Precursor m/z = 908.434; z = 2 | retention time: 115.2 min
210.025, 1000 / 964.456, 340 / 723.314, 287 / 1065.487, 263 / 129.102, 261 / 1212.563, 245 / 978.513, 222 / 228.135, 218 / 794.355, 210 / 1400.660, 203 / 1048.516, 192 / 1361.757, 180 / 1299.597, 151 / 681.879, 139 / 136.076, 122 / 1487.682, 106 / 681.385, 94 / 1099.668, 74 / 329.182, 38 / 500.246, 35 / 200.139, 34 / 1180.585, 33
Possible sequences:
- LNTSTSFTGLAGTSSDEK, 99%
Modifications: none
Elemental formula: C75H122N20O32
Monoisotopic mass: 1814.8534 Da
Share of listed intensity explained: 53%
From protein: Flagellar hook-associated protein 2 (fliD, Q88ES7)
Residues: 65-82
Organism: Pseudomonas putida
Observed mass: 1814.853 Da
Stretches of unproven order: L1-N2, G9-L10, G12-K18
What each peak is: 964.456 [y10]; 723.314 [y7]; 1065.487 [y11]; 129.102 [y1-H2O]; 1212.563 [y12]; 228.135 [b2]; 794.355 [y8]; 1400.660 [y14]; 1299.597 [y13]; 1487.682 [y15]; 329.182 [b3]; 200.139 [a2]

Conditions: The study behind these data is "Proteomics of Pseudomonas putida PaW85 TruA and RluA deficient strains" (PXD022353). Biological source: Pseudomonas putida KT2440. Sample conditions: strain: PaW85 (KT2440 isogenic); material: whole cells; genotype: truA deletion; medium: M9 glucose + casamino acids; time: mid-log phase. Cleavage enzyme: trypsin. Which instrument? LTQ Orbitrap XL.